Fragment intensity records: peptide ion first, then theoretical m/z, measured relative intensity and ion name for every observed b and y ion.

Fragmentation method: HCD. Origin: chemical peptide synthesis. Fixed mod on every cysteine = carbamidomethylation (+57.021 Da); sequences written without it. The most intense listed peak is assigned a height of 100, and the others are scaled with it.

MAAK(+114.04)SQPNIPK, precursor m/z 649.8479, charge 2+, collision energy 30
147.113 : 7 (y1)
203.085 : 20 (b2)
244.166 : 100 (y2)
274.122 : 9 (b3)
357.250 : 6 (y3)
471.293 : 1 (y4)
513.291 : 11 (y8++)
516.260 : 14 (b4)
528.269 : 1 (b9++)
548.809 : 24 (y9++)
568.345 : 38 (y5)
584.328 : 7 (y10++)
603.292 : 3 (b5)
696.404 : 7 (y6)
731.350 : 11 (b6)
783.436 : 56 (y7)
942.446 : 5 (b8)
1025.574 : 13 (y8)
1055.530 : 24 (b9)
1096.611 : 14 (y9)
1167.648 : 5 (y10)

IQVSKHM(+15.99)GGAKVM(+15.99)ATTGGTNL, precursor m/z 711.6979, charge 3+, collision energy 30
132.102 : 24 (y1)
242.150 : 100 (b2)
246.145 : 51 (y2)
341.218 : 26 (b3)
347.193 : 10 (y3)
404.214 : 3 (y4)
428.250 : 5 (b4)
556.345 : 4 (b5)
562.283 : 7 (y6)
577.311 : 7 (b11++)
590.306 : 5 (y12++)
647.327 : 15 (y14++)
700.363 : 20 (b13++)
735.881 : 13 (b14++)
786.405 : 21 (b15++)
836.929 : 22 (b16++)
840.440 : 9 (b7)
865.440 : 18 (b17++)
893.951 : 28 (b18++)
896.938 : 5 (y18++)
944.474 : 32 (b19++)
946.472 : 11 (y19++)
1001.496 : 30 (b20++)
1153.615 : 5 (b11)

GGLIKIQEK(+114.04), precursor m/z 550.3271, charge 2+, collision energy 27
115.050 : 3 (b2)
228.134 : 33 (b3)
261.156 : 44 (y1)
341.218 : 18 (b4)
390.198 : 18 (y2)
436.764 : 6 (y6++)
469.313 : 4 (b5)
493.306 : 100 (y7++)
518.257 : 7 (y3)
521.816 : 60 (y8++)
582.397 : 20 (b6)
631.341 : 14 (y4)
710.456 : 22 (b7)
759.436 : 47 (y5)
839.499 : 29 (b8)
872.520 : 27 (y6)
985.604 : 6 (y7)

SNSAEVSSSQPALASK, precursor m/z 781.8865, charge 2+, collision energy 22
147.113 : 2 (y1)
202.082 : 8 (b2)
234.145 : 18 (y2)
289.114 : 7 (b3)
305.182 : 27 (y3)
360.151 : 8 (b4)
418.266 : 6 (y4)
489.194 : 22 (b5)
489.303 : 2 (y5)
586.356 : 47 (y6)
588.262 : 25 (b6)
675.294 : 10 (b7)
681.349 : 6 (y14++)
714.414 : 11 (y7)
762.326 : 4 (b8)
801.446 : 20 (y8)
849.358 : 3 (b9)
888.479 : 34 (y9)
975.511 : 100 (y10)
977.417 : 17 (b10)
1074.579 : 48 (y11)
1145.507 : 3 (b12)
1203.622 : 27 (y12)
1258.591 : 13 (b13)
1274.659 : 8 (y13)
1329.628 : 9 (b14)
1361.691 : 5 (y14)
1416.660 : 2 (b15)

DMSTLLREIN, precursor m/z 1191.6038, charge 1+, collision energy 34
247.075 : 6 (b2)
334.107 : 5 (b3)
435.154 : 12 (b4)
531.289 : 7 (y4)
548.238 : 20 (b5)
644.373 : 4 (y5)
661.323 : 11 (b6)
757.457 : 5 (y6)
817.424 : 24 (b7)
858.504 : 4 (y7)
945.536 : 5 (y8)
946.466 : 13 (b8)
1059.550 : 40 (b9)
1076.577 : 100 (y9)

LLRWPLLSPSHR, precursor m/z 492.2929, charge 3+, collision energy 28
175.119 : 8 (y1)
227.175 : 16 (b2)
248.635 : 39 (y4++)
292.151 : 30 (y5++)
312.178 : 3 (y2)
333.708 : 38 (b5++)
348.693 : 5 (y6++)
383.277 : 3 (b3)
390.250 : 22 (b6++)
399.210 : 12 (y3)
446.792 : 9 (b7++)
490.308 : 12 (b8++)
496.263 : 100 (y4)
569.356 : 8 (b4)
583.295 : 83 (y5)
624.852 : 11 (y10++)
666.409 : 6 (b5)
681.394 : 8 (y11++)
696.379 : 43 (y6)
779.493 : 54 (b6)
809.463 : 3 (y7)
892.577 : 18 (b7)
979.609 : 10 (b8)

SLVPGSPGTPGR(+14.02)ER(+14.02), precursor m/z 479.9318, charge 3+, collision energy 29
189.135 : 2 (y1)
201.123 : 23 (b2)
300.192 : 3 (b3)
449.249 : 11 (y8++)
492.765 : 5 (y9++)
521.275 : 13 (y10++)
569.802 : 100 (y11++)
619.336 : 8 (y12++)
642.368 : 1 (y5)

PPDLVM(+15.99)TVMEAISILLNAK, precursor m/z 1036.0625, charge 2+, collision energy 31
147.113 : 13 (y1)
218.150 : 43 (y2)
310.140 : 41 (b3)
332.193 : 100 (y3)
423.224 : 54 (b4)
445.277 : 78 (y4)
522.292 : 72 (b5)
558.361 : 64 (y5)
669.328 : 35 (b6)
671.445 : 12 (y6)
758.477 : 37 (y7)
770.375 : 10 (b7)
869.444 : 42 (b8)
942.598 : 11 (y9)
1000.484 : 25 (b9)
1071.641 : 11 (y10)
1129.527 : 36 (b10)
1200.564 : 33 (b11)
1202.681 : 31 (y11)
1301.750 : 24 (y12)
1313.648 : 30 (b12)
1400.680 : 22 (b13)
1402.797 : 14 (y13)

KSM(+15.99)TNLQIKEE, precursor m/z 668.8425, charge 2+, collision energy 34
148.060 : 12 (y1)
216.134 : 6 (b2)
277.103 : 12 (y2)
289.634 : 6 (b5++)
346.176 : 12 (b6++)
363.170 : 6 (b3)
405.198 : 100 (y3)
410.205 : 6 (b7++)
464.217 : 6 (b4)
518.282 : 21 (y4)
578.260 : 24 (b5)
595.316 : 39 (b10++)
646.341 : 9 (y5)
691.344 : 27 (b6)
759.425 : 6 (y6)
819.403 : 52 (b7)
873.468 : 3 (y7)
932.487 : 42 (b8)
974.515 : 6 (y8)
1060.582 : 3 (b9)
1208.583 : 6 (y10)

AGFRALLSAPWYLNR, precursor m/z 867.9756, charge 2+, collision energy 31
175.119 : 100 (y1)
289.162 : 9 (y2)
402.246 : 8 (y3)
432.235 : 63 (b4)
565.309 : 7 (y4)
729.441 : 19 (b7)
730.412 : 7 (y12++)
816.473 : 21 (b8)
848.441 : 88 (y6)
887.510 : 86 (b9)
919.478 : 33 (y7)
1006.510 : 78 (y8)
1119.595 : 63 (y9)
1170.642 : 35 (b11)
1232.679 : 35 (y10)
1303.716 : 42 (y11)
1333.705 : 28 (b12)
1446.789 : 9 (b13)
1560.832 : 24 (b14)